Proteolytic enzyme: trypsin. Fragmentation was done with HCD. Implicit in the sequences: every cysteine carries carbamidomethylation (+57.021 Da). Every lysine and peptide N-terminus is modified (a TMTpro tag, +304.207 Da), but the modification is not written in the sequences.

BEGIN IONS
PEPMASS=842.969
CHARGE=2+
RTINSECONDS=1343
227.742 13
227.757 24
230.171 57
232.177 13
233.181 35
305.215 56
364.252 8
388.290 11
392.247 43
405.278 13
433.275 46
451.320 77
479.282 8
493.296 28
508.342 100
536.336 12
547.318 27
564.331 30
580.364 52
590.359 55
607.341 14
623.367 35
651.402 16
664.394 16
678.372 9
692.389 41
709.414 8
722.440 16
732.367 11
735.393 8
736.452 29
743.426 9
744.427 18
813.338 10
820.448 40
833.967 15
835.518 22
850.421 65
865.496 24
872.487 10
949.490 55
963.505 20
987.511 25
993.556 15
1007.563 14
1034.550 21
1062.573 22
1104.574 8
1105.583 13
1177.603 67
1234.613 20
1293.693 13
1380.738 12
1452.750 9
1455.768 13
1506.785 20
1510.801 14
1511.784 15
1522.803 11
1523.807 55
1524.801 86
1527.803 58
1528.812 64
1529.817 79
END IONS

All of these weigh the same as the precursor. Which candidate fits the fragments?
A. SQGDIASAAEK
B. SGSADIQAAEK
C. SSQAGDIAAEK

Choice C, SSQAGDIAAEK.

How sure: very strong
Explained peaks: {"y1+": 451.320, "b6+": 850.421, "cleaved tag": 305.215, "y2+": 580.364, "b1+": 392.247, "y5+": 835.518, "b8+": 1034.550, "b7+": 963.505, "b10+": 1234.613, "y4+": 722.440, "y3+": 651.402, "parent-H2O++": 833.967, "y7+": 1007.563, "b3+": 607.341, "b9+": 1105.583, "y10+": 1293.693, "b4+": 678.372, "a1+": 364.252, "b2+": 479.282, "b5+": 735.393}
Probably co-isolated: STAQQELDGK (2+, m/z 842.97): b2+ 493.296, y2+ 508.342, b3+ 564.331, y3+ 623.367, b4+ 692.389, y4+ 736.452, b5+ 820.448, y5+ 865.496, b6+ 949.490, y6+ 993.556, b7+ 1062.573, b8+ 1177.603